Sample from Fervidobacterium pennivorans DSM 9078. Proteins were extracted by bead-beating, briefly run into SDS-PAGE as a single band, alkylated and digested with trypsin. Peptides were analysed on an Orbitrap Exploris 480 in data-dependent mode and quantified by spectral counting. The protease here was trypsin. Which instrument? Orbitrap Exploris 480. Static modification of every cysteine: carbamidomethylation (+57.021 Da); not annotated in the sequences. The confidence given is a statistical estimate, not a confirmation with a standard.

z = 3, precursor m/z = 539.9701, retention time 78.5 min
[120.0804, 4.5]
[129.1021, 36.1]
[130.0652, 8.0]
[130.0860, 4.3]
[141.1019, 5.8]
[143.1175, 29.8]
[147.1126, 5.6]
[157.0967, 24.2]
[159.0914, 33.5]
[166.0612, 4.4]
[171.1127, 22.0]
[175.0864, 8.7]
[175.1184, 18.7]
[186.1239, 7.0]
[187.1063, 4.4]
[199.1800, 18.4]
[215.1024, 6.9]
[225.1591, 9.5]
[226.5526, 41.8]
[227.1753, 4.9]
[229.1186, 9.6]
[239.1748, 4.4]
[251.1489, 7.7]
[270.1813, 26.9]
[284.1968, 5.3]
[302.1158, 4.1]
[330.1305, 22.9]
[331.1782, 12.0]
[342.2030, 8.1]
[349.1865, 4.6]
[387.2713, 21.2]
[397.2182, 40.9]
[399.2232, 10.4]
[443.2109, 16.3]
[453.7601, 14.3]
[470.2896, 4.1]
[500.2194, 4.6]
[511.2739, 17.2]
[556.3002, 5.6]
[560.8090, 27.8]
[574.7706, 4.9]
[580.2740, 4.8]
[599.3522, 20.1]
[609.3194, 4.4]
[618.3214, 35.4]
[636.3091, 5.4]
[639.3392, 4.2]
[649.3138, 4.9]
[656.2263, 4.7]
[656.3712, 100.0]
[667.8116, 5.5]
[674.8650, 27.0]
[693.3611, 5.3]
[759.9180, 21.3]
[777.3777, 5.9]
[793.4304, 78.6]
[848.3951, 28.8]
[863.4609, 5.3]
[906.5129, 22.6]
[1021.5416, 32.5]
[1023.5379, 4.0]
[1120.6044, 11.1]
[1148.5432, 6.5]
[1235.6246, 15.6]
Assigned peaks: [(175.12, "y1 +R"), (387.27, "y3 +IV"), (599.35, "y5 +PD"), (656.37, "y6 +G"), (793.43, "y7 +H"), (397.22, "y7^2+"), (906.51, "y8 +I"), (453.76, "y8^2+"), (1021.54, "y9 +D"), (511.27, "y9^2+"), (1120.60, "y10 +V"), (560.81, "y10^2+"), (1235.62, "y11 +D"), (618.32, "y11^2+"), (674.87, "y12^2+ +L"), (759.92, "y14^2+ +GL"), (157.10, "b2 +VG"), (270.18, "b3 +L"), (639.34, "y6-NH3"), (609.32, "y11-H2O^2+"), (129.10, "a2"), (143.12, "internal GL-CO"), (171.11, "internal GL"), (187.11, "internal DV-CO"), (199.18, "internal LL-CO"), (215.10, "internal DV"), (227.18, "internal LL"), (229.12, "internal LD"), (251.15, "internal IH"), (284.20, "internal GLL"), (330.13, "internal DVD"), (342.20, "internal LLD"), (399.22, "internal GLLD"), (443.21, "internal LDVD")]
Top hit: VGLLDVDIHGPDIVR
Estimated probability: 99%
Could also be: n/a
Elemental formula: C72H120N20O22
Theoretical neutral mass: 1616.8886 Da
Precursor mass error: -0.1 ppm
Share of listed intensity explained: 75%
Bond coverage: 12 of 14
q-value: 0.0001
Protein match: Iron-sulfur cluster carrier protein (Ferpe_0461, H9UAQ7)
Position in protein: 53-67
Organism: Fervidobacterium pennivorans